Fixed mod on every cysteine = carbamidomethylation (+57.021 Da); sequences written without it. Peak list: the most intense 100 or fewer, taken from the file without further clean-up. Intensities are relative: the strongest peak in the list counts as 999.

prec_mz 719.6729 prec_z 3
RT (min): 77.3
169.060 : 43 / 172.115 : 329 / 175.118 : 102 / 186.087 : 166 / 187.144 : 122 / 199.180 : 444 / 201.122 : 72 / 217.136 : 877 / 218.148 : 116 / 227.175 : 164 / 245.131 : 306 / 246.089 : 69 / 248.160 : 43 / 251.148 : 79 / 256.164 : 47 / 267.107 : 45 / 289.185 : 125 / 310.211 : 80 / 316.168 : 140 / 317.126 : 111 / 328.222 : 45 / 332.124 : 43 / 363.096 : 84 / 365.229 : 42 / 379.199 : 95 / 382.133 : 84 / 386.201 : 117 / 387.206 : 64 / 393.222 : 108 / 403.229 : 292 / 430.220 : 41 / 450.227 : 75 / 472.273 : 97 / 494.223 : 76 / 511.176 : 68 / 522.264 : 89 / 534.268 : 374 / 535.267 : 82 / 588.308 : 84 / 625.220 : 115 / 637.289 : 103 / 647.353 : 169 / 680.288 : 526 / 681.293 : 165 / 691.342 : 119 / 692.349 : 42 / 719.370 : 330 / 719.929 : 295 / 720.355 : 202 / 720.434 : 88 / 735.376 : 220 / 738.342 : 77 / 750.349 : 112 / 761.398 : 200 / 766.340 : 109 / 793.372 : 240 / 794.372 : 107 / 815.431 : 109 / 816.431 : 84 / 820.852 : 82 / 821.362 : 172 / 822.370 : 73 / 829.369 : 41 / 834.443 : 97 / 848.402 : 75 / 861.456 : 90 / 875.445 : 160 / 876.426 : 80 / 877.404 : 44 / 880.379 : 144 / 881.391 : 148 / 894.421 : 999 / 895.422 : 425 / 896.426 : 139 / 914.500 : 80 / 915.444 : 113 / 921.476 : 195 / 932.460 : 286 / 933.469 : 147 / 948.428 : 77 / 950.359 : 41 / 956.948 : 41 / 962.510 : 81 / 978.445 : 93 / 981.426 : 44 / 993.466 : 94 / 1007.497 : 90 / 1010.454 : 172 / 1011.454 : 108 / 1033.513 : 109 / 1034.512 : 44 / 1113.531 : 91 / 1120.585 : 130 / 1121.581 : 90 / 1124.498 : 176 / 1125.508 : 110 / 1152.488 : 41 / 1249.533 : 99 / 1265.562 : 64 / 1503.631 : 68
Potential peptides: {"MLAALHEDENTGNNLMNAAK": "99%"}
Formula: C88H145N27O32S2
Precursor error: -1.0 ppm
Matched intensity: 36%
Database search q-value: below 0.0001
Precursor neutral mass: 2155.997 Da
Order not fixed by the main ion series: M1-L2, A4-L5, H6-E9, A19-K20
Annotation:
* 201.122 = y2-NH3
* 217.136 = a2
* 218.148 = y2
* 245.131 = b2
* 256.164 = internal LAA
* 289.185 = y3
* 316.168 = b3
* 317.126 = internal MNA
* 382.133 = internal HED
* 386.201 = y4-NH3
* 387.206 = y4-NH3 M+1
* 393.222 = internal AALH
* 403.229 = y4
* 511.176 = internal HEDE
* 534.268 = y5
* 535.267 = y5 M+1
* 647.353 = y6
* 761.398 = y7
* 820.852 = y15-NH3++
* 829.369 = y15++
* 875.445 = y8
* 877.404 = y16-NH3++
* 915.444 = y9-NH3
* 932.460 = y9
* 933.469 = y9 M+1
* 948.428 = y18-NH3++
* 956.948 = y18++
* 1010.454 = b9
* 1011.454 = b9 M+1
* 1033.513 = y10
* 1034.512 = y10 M+1
* 1124.498 = b10
* 1125.508 = b10 M+1
* 1265.562 = b12-NH3
* 1503.631 = y14-NH3

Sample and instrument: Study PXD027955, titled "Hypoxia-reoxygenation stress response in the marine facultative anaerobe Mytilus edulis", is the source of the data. organism=Mytilus edulis. The sample: material: digestive gland mitochondria; extract: phosphoprotein enrichment; treatment: hypoxia-reoxygenation (10 min anoxia, 15 min reoxygenation). Proteins were digested with trypsin. The peptides were measured on Q Exactive.